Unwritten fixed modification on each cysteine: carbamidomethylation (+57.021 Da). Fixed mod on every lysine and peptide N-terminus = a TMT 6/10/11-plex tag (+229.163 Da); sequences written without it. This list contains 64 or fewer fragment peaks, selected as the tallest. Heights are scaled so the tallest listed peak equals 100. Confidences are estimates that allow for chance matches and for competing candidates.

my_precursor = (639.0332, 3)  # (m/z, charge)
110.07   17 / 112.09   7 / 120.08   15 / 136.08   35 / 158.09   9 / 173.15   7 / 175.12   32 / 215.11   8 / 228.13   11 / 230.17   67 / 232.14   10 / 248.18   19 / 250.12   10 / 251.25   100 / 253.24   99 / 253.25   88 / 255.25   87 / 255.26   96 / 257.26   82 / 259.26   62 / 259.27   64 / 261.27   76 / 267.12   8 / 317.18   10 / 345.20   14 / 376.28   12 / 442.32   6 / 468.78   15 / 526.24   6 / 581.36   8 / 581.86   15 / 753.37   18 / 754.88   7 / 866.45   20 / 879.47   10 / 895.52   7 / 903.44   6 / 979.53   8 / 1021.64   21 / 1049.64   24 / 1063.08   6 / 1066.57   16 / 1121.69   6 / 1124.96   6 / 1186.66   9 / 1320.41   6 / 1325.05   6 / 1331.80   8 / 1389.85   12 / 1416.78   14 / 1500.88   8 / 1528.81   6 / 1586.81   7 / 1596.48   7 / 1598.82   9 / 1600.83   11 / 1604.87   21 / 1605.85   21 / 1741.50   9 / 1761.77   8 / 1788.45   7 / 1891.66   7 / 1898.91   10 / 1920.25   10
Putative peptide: DKFSIILNYMGR (0.99)
Mods: only the fixed ones; Molecular formula: C82[13C]8H145N19[15N]2O22S; Calculated monoisotopic mass: 1914.0803 Da; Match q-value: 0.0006; Organism: Mytilus galloprovincialis; Observed mass: 1914.078 Da; Order not shown by the fragments: K2-F3, L7-N8, Y9-M10
Peak labels:
175.12,y1
232.14,y2
526.24,y4
753.37,y6
866.45,y7
979.53,y8
1066.57,y9
345.20,b1
468.78,b4^2
1049.64,b5
581.86,b6^2
1389.85,b8
158.09,y1-17
215.11,y2-17
1021.64,a5
112.09,immonium R-17
120.08,immonium F
136.08,immonium Y
230.17,cleaved tag

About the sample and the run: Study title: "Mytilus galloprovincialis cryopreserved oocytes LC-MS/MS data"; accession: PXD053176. The origin of the sample is Mytilus galloprovincialis. Conditions of this sample: material: oocytes; multiplexed conditions: seawater control, DMSO 1.5 M, ethylene glycol 1.5 M, each cryoprotectant with flash freezing or monitored slow freezing; fraction: 8. The digesting enzyme was trypsin. MS used: LTQ Orbitrap Elite.